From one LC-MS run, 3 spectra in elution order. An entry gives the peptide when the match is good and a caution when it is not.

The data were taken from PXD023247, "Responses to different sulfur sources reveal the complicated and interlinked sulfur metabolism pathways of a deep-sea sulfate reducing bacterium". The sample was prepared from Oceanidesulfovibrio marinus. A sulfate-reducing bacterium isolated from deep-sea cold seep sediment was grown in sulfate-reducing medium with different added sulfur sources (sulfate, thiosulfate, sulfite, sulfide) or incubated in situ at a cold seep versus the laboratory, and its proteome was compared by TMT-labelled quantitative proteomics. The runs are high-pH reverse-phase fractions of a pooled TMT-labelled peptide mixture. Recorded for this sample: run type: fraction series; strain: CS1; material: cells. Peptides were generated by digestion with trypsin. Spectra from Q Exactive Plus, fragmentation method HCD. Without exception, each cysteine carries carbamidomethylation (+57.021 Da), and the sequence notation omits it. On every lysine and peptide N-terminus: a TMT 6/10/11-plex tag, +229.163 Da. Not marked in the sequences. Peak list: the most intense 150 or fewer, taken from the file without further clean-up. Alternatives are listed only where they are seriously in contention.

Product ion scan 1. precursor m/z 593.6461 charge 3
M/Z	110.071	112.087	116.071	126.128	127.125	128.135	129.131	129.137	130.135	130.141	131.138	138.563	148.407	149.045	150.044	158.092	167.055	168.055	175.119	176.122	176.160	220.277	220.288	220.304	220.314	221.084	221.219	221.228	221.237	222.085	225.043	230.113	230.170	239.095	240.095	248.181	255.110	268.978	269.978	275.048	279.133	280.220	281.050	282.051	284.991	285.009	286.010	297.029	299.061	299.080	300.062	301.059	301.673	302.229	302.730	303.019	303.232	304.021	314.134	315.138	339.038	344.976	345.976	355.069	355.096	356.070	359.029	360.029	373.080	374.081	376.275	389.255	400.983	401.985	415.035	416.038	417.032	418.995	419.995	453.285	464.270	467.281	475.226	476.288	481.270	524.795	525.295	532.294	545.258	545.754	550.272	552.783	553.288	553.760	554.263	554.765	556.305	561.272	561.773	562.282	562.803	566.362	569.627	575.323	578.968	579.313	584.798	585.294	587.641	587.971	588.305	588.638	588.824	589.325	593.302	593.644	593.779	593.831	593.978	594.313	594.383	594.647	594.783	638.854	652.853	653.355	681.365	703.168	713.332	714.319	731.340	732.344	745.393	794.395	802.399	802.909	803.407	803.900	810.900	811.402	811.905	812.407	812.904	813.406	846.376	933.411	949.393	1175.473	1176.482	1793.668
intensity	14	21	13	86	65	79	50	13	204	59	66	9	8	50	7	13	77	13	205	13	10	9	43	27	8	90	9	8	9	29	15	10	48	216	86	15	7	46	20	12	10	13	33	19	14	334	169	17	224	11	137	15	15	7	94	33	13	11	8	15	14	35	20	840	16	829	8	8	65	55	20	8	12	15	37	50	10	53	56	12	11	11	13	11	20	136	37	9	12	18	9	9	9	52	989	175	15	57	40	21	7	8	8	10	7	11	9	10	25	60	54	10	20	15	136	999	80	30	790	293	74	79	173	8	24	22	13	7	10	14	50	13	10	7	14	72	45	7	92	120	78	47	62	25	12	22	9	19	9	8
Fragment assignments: 175.119 y(1)+ +R, 475.226 y(4)+ +GQD, 731.340 y(6)+ +QQ, 846.376 y(7)+ +D, 467.281 b(3)++ +KW[+31.9898]Q, 524.795 b(4)++ +D, 588.824 b(5)++ +Q, 652.853 b(6)++ +Q, 681.365 b(7)++ +G, 745.393 b(8)++ +Q, 802.909 b(9)++ +D, 158.092 y(1)-NH3+, 713.332 y(6)-H2O+, 714.319 y(6)-NH3+, 1175.473 y(9)-NH3+, 794.395 b(9)-NH3++, 587.641 precursor-H2O+++, 587.971 precursor-NH3+++, 593.644 precursor+++, 112.087 imm R-NH3, 230.170 tag ion, 126.128 tag reporter, 127.125 tag reporter, 128.135 tag reporter, 129.131 tag reporter, 129.137 tag reporter, 130.135 tag reporter, 130.141 tag reporter, 131.138 tag reporter, 176.122 y(1)+ 13C, 525.295 b(4)++ 13C, 588.305 precursor-NH3+++ 13C, 588.638 precursor-NH3+++ 13C2, 589.325 b(5)++ 13C, 593.978 precursor+++ 13C, 594.313 precursor+++ 13C2, 594.647 precursor+++ 13C3, 653.355 b(6)++ 13C, 732.344 y(6)+ 13C, 803.407 b(9)++ 13C, 1176.482 y(9)-NH3+ 13C
Match: KW[+31.9898]QDQQGQDR
Confidence: 40%
Next best: something unlisted, probability 60%

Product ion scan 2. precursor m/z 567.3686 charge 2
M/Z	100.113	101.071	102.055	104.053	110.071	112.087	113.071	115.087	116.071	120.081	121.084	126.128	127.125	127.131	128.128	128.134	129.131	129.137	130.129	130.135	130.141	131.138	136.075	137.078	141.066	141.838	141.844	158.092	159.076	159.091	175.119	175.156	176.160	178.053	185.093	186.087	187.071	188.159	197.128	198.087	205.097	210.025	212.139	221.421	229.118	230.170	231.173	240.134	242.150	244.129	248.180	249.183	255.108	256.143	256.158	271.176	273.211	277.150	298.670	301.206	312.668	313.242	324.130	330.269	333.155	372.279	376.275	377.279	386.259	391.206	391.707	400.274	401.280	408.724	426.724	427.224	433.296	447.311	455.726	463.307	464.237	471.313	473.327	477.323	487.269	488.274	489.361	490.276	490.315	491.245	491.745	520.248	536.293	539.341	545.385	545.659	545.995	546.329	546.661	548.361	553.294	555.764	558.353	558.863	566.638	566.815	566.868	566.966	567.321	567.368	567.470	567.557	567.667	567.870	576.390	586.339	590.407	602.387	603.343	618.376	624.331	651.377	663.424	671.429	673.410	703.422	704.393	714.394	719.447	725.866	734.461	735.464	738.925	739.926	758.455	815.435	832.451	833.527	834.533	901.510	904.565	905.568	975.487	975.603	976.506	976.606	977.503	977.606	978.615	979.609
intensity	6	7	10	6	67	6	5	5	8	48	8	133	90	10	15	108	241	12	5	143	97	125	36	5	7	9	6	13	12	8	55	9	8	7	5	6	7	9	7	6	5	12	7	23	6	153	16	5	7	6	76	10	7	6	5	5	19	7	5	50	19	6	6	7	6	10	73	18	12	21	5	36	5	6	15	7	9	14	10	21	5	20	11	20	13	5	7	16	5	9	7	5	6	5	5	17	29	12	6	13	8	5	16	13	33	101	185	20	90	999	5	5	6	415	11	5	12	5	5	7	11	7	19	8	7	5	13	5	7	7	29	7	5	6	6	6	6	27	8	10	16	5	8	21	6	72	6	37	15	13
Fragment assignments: 376.275 y(1)+ +K, 463.307 y(2)+ +S, 576.390 y(3)+ +L, 663.424 y(4)+ +S, 734.461 y(5)+ +A, 833.527 y(6)+ +V, 301.206 b(1)+ +A, 400.274 b(2)+ +V, 471.313 b(3)+ +A, 671.429 b(5)+ +SL, 758.455 b(6)+ +S, 273.211 a(1)+, 372.279 a(2)+, 567.368 precursor++, 230.170 tag ion, 126.128 tag reporter, 127.125 tag reporter, 127.131 tag reporter, 128.128 tag reporter, 128.134 tag reporter, 129.131 tag reporter, 129.137 tag reporter, 130.129 tag reporter, 130.135 tag reporter, 130.141 tag reporter, 131.138 tag reporter, 231.173 tag ion 13C, 377.279 y(1)+ 13C, 401.280 b(2)+ 13C, 735.464 y(5)+ 13C, 834.533 y(6)+ 13C
Match: AVASLSK
Confidence: 99%

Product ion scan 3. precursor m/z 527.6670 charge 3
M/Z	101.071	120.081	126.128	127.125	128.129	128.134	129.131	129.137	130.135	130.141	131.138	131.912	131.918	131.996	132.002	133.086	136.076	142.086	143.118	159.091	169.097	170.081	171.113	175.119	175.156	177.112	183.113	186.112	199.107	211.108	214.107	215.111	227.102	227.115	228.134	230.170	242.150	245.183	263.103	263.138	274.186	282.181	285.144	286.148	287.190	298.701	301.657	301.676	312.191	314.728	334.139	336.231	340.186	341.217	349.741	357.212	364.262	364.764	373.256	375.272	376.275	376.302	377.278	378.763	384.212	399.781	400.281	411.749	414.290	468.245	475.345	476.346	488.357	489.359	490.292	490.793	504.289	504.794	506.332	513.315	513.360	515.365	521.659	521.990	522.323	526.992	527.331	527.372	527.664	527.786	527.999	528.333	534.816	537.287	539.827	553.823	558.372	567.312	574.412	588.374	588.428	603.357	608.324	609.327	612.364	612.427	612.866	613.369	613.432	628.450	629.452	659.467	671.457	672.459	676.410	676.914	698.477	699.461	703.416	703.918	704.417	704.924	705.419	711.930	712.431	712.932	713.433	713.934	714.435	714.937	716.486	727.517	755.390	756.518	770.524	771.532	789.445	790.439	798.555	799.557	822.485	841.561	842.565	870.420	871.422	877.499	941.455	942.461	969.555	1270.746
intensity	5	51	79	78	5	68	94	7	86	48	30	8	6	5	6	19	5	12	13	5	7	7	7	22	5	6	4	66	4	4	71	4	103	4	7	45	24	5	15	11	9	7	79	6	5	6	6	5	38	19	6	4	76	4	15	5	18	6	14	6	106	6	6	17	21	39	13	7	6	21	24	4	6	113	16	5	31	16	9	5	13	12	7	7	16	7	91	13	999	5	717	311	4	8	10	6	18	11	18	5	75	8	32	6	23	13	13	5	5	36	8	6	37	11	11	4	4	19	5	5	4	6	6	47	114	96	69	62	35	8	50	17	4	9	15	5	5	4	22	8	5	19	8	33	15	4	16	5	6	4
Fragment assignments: 376.275 y(1)+ +K, 475.345 y(2)+ +V, 574.412 y(3)+ +V, 822.485 y(5)+ +PE[+21.9819], 411.749 y(5)++, 969.555 y(6)+ +F, 534.816 y(7)++ +V, 287.190 b(1)+ +G, 513.360 b(3)+ +IL, 612.427 b(4)+ +V, 521.659 precursor-H2O+++, 527.664 precursor+++, 120.081 imm F, 230.170 tag ion, 126.128 tag reporter, 127.125 tag reporter, 128.129 tag reporter, 128.134 tag reporter, 129.131 tag reporter, 129.137 tag reporter, 130.135 tag reporter, 130.141 tag reporter, 131.138 tag reporter, 377.278 y(1)+ 13C, 476.346 y(2)+ 13C, 521.990 precursor-H2O+++ 13C, 527.999 precursor+++ 13C, 528.333 precursor+++ 13C2, 613.432 b(4)+ 13C
Match: GILVFPEVVK plus a sodium ion in place of a proton (+21.982 Da), site not determined
Confidence: 40%
Next best: something unlisted, probability 60%